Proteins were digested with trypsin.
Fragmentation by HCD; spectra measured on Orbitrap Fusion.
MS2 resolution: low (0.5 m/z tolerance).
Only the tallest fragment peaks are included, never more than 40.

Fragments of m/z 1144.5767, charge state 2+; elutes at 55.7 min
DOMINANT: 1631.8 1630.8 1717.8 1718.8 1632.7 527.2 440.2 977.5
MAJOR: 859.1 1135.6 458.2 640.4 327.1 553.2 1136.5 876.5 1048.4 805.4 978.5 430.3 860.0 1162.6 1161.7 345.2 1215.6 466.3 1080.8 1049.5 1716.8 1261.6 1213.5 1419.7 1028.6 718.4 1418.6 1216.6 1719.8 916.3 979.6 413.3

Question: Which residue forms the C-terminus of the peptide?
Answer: Lysine, i.e. K.

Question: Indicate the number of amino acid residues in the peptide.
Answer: The peptide has 23 residues.

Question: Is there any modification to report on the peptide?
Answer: No, none to report.

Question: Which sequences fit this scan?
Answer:
1) LSEGALSPDGTVLATASHDGYVK	99%

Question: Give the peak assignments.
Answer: 1631.8 = y16 isotope, 1630.8 = y16, 1717.8 = y17, 1718.8 = y17 isotope, 440.2 = b5-H2O, 977.5 = y9, 1135.6 = prec-H2O++, 458.2 = b5, 640.4 = b7-H2O, 553.2 = b6-H2O, 876.5 = y8, 1048.4 = y10, 805.4 = y7, 978.5 = y9 isotope, 430.3 = a5, 1161.7 = y11, 466.3 = y4, 1049.5 = y10 isotope, 1419.7 = y14 isotope, 1028.6 = b11, 718.4 = y6, 1418.6 = y14, 916.3 = y18++

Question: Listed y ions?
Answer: y4, y6, y7, y8, y9, y10, y11, y14, y16, y17 and y18.